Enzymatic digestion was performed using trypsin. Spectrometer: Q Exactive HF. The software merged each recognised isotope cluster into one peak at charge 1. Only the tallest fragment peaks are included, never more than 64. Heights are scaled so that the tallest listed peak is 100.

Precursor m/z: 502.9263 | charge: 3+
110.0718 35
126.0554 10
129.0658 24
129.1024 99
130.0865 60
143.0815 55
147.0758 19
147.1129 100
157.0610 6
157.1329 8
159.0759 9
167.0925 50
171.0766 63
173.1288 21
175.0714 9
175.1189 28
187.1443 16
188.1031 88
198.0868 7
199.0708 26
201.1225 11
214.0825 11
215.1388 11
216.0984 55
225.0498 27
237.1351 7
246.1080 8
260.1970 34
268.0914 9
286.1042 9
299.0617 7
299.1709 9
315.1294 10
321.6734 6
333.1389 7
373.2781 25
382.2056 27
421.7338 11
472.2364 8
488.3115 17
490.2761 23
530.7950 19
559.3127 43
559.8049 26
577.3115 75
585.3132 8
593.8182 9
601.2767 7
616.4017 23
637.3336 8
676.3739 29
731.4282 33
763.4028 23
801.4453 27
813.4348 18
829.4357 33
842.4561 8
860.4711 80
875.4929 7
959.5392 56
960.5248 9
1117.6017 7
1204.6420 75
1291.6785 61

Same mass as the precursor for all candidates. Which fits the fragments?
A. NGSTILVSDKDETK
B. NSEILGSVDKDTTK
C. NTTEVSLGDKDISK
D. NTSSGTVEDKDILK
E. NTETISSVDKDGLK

The answer is D, NTSSGTVEDKDILK. Matched ions (b and y): 1 for A, 1 for B, 4 for C, 15 for D and 4 for E.

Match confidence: high, 99%
Peak assignments: 129.10 is y1-H2O, 130.09 is y1-NH3, 147.08 is internal SS-CO, 147.11 is y1, 157.06 is internal SS-H2O, 159.08 is internal GT, 173.13 is internal TV-CO, 175.07 is internal SS, 187.14 is y3²⁺, 188.10 is a2, 198.09 is b2-H2O, 199.07 is b2-NH3, 201.12 is internal TV, 216.10 is b2, 246.11 is internal SGT, 260.20 is y2, 286.10 is b3-NH3, 333.14 is internal TSSG, 373.28 is y3, 421.73 is y7-H2O²⁺, 488.31 is y4, 530.80 is y9²⁺, 559.31 is y10²⁺, 593.82 is y11-H2O²⁺, 616.40 is y5, 637.33 is y12-H2O²⁺, 731.43 is y6, 842.46 is y7-H2O, 860.47 is y7, 959.54 is y8, 1117.60 is y10, 1204.64 is y11, 1291.68 is y12